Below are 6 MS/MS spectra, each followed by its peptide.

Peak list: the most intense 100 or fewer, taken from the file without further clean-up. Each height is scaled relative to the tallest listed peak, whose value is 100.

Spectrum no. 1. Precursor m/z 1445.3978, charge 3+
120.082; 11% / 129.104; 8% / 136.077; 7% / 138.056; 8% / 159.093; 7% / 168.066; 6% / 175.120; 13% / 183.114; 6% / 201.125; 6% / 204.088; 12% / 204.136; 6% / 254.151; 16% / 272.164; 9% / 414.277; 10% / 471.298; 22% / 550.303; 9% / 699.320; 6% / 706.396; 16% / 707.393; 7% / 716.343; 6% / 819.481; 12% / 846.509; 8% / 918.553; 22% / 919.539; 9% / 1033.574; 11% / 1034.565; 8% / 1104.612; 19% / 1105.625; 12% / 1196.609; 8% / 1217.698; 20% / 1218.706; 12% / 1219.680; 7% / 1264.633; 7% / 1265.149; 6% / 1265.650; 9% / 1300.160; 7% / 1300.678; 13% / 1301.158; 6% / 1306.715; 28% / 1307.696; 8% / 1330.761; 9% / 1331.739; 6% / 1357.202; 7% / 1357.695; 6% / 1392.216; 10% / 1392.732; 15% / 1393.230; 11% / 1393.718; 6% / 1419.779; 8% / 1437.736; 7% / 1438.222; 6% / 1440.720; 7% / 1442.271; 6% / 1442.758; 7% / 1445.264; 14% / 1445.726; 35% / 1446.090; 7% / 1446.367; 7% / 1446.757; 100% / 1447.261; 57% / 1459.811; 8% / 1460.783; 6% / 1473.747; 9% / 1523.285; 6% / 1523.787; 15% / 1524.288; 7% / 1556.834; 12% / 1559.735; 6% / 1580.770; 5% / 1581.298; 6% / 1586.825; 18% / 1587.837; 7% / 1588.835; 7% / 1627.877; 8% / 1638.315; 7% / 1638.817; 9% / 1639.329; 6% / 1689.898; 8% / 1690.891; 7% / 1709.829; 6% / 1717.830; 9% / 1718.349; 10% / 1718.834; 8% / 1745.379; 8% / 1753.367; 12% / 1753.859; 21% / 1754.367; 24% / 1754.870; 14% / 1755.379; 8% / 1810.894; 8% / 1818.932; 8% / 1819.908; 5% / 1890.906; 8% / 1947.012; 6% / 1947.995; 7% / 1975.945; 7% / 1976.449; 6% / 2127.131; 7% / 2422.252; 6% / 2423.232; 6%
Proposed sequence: LSALGNC[Carbamidomethyl]IAC[Carbamidomethyl]NDYVALAHTDLDKETEEIIADVLGVEVFR, high
Chemical formula: C188H301N49O64S2
Matched intensity: 36%
Taxon: Arabidopsis thaliana
Assignments: 120.082 [Imm-F], 136.077 [Imm-Y], 175.120 [y1], 183.114 [b2-H2O], 201.125 [b2], 254.151 [b3-H2O], 272.164 [b3], 550.303 [y4], 699.320 [b7-NH3], 706.396 [y6], 707.393 [y6 iso1], 716.343 [b7], 819.481 [y7], 918.553 [y8], 1033.574 [y9], 1104.612 [y10], 1105.625 [y10 iso1], 1217.698 [y11], 1218.706 [y11 iso1], 1264.633 [y22++], 1300.160 [y23++], 1330.761 [y12], 1392.216 [y25++], 1459.811 [y13], 1523.285 [y27++], 1523.787 [y27++ iso1], 1524.288 [y27++ iso2], 1689.898 [y15], 1690.891 [y15 iso1], 1717.830 [y30++], 1753.367 [y31++], 1753.859 [y31++ iso1], 1754.367 [y31++ iso2], 1754.870 [y31++ iso3], 1818.932 [y16], 1947.012 [y17]

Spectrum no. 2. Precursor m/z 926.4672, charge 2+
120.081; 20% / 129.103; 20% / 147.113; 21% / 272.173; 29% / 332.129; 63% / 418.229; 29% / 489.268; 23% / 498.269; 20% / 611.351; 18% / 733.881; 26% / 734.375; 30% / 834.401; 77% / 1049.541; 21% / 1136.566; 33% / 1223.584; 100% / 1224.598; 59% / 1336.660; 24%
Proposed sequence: IAPSM[Oxidation]LSSDFANLAAEAK, fairly high
Chemical formula: C80H130N20O28S
Matched intensity: 80%
Assignments: 120.081 [Imm-F], 129.103 [y1-H2O], 147.113 [y1], 332.129 [PSM[Oxidation] internal], 418.229 [y4], 489.268 [y5], 834.401 [y16++], 1049.541 [y10], 1136.566 [y11], 1223.584 [y12], 1224.598 [y12 iso1], 1336.660 [y13]

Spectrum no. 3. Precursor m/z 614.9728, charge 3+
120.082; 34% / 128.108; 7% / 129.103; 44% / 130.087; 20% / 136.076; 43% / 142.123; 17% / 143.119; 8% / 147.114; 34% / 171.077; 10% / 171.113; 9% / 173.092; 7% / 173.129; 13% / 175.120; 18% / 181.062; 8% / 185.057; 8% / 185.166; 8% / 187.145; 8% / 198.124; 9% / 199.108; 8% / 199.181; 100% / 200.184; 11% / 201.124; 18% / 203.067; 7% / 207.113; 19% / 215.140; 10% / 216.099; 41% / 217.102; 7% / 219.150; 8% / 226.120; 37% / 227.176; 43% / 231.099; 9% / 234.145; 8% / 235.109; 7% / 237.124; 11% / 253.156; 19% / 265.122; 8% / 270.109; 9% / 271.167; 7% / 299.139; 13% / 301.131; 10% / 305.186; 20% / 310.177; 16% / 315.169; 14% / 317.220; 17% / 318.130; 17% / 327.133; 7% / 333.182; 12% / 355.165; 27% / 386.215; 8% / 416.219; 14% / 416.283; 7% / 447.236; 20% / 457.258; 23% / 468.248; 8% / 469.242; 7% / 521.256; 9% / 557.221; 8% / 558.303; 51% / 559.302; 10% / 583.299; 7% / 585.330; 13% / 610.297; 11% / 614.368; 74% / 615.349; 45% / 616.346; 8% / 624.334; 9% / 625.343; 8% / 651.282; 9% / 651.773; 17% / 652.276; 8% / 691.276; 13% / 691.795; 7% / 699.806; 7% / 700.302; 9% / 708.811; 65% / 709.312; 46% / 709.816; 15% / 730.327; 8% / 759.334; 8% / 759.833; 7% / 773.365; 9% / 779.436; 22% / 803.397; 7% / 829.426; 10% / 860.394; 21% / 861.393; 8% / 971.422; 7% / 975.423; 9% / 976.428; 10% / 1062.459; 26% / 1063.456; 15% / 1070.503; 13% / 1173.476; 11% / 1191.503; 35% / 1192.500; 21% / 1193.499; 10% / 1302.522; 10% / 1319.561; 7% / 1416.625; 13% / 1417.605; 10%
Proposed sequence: IIVTPQESDSYYHYK, high
Chemical formula: C85H123N19O27
Matched intensity: 46%
Assignments: 129.103 [y1-H2O], 130.087 [y1-NH3], 136.076 [Imm-Y], 147.114 [y1], 199.181 [a2], 200.184 [a2 iso1], 227.176 [b2], 310.177 [y2], 355.165 [PQE internal], 447.236 [y3], 557.221 [PQESD internal], 610.297 [y4], 651.282 [y10-H2O++], 651.773 [y10-NH3++], 652.276 [y10-NH3++ iso1], 699.806 [y11-H2O++], 700.302 [y11-NH3++], 708.811 [y11++], 709.312 [y11++ iso1], 709.816 [y11++ iso2], 759.334 [y12++], 759.833 [y12++ iso1], 773.365 [y5], 860.394 [y6], 861.393 [y6 iso1], 975.423 [y7], 976.428 [y7 iso1], 1062.459 [y8], 1063.456 [y8 iso1], 1173.476 [y9-H2O], 1191.503 [y9], 1192.500 [y9 iso1], 1193.499 [y9 iso2], 1302.522 [y10-NH3], 1319.561 [y10], 1416.625 [y11]

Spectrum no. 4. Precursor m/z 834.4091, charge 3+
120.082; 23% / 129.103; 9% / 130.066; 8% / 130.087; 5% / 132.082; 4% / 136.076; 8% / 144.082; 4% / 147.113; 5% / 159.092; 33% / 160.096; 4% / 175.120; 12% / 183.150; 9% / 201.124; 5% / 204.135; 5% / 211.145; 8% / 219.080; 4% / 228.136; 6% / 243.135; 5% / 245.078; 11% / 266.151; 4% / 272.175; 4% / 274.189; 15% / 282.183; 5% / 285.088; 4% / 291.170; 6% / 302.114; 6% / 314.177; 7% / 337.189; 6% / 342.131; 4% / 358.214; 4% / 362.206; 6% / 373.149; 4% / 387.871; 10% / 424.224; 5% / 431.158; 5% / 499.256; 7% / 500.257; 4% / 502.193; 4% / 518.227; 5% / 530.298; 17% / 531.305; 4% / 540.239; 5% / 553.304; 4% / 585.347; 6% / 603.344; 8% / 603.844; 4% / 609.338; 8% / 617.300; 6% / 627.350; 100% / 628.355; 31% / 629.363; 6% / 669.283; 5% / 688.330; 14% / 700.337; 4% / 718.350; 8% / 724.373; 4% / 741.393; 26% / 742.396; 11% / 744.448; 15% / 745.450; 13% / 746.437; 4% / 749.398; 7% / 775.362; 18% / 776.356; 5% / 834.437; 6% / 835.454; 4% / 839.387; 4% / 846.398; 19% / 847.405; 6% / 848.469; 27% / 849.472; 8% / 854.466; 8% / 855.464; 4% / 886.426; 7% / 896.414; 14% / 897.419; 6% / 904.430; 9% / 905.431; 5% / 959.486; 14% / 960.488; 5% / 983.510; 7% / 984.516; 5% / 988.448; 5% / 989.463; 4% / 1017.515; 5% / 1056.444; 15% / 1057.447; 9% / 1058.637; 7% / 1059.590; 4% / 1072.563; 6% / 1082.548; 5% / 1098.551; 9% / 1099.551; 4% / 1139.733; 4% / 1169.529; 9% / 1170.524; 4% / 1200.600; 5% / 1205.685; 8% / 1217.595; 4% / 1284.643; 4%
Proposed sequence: LADAM[Oxidation]VTWIEAWDELNPPAASGK, high
Chemical formula: C112H169N27O36S
Matched intensity: 46%
Taxon: Arabidopsis thaliana
Assignments: 129.103 [y1-H2O], 130.087 [y1-NH3], 147.113 [y1], 159.092 [Imm-W], 160.096 [Imm-W iso1], 204.135 [y2], 266.151 [PPA internal], 291.170 [y3], 314.177 [y7++], 337.189 [PPAA internal], 362.206 [y4], 424.224 [PPAAS internal], 431.158 [WDE internal], 500.257 [WIEA internal], 502.193 [EAWD internal], 518.227 [b5], 530.298 [y6], 531.305 [y6 iso1], 553.304 [b6-CH4SO], 609.338 [y7-H2O], 617.300 [b6], 627.350 [y7], 628.355 [y7 iso1], 629.363 [y7 iso2], 700.337 [b7-H2O], 718.350 [b7], 724.373 [y8-NH3], 741.393 [y8], 742.396 [y8 iso1], 854.466 [y9], 855.464 [y9 iso1], 886.426 [b8-H2O], 904.430 [b8], 905.431 [b8 iso1], 983.510 [y10], 984.516 [y10 iso1], 1017.515 [b9], 1098.551 [y11], 1099.551 [y11 iso1], 1217.595 [b11], 1284.643 [y12]

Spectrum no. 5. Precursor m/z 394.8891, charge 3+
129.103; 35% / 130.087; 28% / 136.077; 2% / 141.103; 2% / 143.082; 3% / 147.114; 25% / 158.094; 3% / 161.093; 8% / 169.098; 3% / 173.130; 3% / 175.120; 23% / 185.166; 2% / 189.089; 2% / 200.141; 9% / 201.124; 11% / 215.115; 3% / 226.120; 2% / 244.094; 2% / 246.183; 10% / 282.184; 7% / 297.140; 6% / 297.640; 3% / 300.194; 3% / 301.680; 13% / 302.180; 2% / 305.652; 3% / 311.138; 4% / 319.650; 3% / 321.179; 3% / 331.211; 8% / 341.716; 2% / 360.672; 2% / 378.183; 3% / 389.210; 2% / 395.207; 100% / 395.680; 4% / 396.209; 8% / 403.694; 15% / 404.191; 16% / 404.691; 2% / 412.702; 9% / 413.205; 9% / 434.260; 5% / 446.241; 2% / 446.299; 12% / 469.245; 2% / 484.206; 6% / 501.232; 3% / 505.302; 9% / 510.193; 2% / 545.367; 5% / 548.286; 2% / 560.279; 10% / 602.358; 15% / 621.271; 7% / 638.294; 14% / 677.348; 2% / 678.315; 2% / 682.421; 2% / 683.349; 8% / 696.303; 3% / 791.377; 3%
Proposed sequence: KNEEHVSLVK, high
Chemical formula: C51H87N15O17
Matched intensity: 47%
Taxon: Arabidopsis thaliana
Assignments: 129.103 [y1-H2O], 130.087 [y1-NH3], 147.114 [y1], 173.130 [SL-CO internal], 201.124 [SL internal], 226.120 [b2-NH3], 244.094 [NE internal], 246.183 [y2], 282.184 [VSL-H2O internal], 300.194 [VSL internal], 311.138 [b5-NH3++], 319.650 [b5++], 341.716 [y6++], 360.672 [b6-NH3++], 389.210 [precursor-NH3+++], 403.694 [b7-H2O++], 404.191 [b7-NH3++], 404.691 [b7-NH3++ iso1], 412.702 [b7++], 413.205 [b7++ iso1], 446.299 [y4], 469.245 [b8++], 484.206 [b4-NH3], 501.232 [b4], 510.193 [NEEH internal], 545.367 [y5], 621.271 [b5-NH3], 638.294 [b5], 682.421 [y6]

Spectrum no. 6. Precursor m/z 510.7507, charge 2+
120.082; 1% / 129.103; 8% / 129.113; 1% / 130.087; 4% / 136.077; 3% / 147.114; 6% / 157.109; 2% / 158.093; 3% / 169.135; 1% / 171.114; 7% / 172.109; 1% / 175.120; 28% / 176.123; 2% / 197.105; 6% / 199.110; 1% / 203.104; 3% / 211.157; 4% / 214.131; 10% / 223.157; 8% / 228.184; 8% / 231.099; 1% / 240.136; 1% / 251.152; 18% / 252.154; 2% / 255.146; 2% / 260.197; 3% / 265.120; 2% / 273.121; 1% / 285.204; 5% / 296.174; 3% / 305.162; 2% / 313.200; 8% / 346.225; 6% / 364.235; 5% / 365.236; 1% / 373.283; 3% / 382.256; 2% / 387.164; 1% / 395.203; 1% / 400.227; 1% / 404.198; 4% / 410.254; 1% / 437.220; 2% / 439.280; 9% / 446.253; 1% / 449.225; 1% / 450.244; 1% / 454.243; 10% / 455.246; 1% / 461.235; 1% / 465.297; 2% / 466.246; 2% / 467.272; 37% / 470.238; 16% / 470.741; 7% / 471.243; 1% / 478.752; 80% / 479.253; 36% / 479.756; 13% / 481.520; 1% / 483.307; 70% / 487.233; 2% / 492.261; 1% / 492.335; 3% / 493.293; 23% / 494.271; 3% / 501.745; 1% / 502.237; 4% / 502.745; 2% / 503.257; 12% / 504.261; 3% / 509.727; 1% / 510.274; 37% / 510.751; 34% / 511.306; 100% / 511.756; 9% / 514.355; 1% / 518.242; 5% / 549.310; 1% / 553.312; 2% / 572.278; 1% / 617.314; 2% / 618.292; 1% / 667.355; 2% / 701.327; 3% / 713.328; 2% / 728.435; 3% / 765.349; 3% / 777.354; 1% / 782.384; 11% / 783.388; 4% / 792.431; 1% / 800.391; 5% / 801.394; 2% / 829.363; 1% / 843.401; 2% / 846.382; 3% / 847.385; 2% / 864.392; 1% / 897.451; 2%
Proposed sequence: RVM[Oxidation]DVNDR, fairly high
Chemical formula: C39H69N15O15S
Matched intensity: 37%
Assignments: 129.113 [a1], 157.109 [y1-H2O], 158.093 [y1-NH3], 175.120 [y1], 176.123 [y1 iso1], 228.184 [a2], 273.121 [y2-NH3], 387.164 [y3-NH3], 454.243 [b4-CH4SO], 455.246 [b4-CH4SO iso1], 478.752 [precursor-CH4SO++], 479.253 [precursor-CH4SO++ iso1], 479.756 [precursor-CH4SO++ iso2], 501.745 [precursor-H2O++], 502.237 [precursor-NH3++], 503.257 [y4], 504.261 [y4 iso1], 510.751 [precursor++], 518.242 [b4], 553.312 [b5-CH4SO], 617.314 [b5], 618.292 [y5], 667.355 [b6-CH4SO], 701.327 [y6-CH4SO], 782.384 [b7-CH4SO], 783.388 [b7-CH4SO iso1], 800.391 [y7-CH4SO], 801.394 [y7-CH4SO iso1], 829.363 [b7-NH3], 846.382 [b7], 847.385 [b7 iso1], 864.392 [y7]

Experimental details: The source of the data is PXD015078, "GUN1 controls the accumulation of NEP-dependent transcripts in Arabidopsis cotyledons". The sample under study is from Arabidopsis thaliana. Protein digestion was performed with trypsin. Measured on Q Exactive.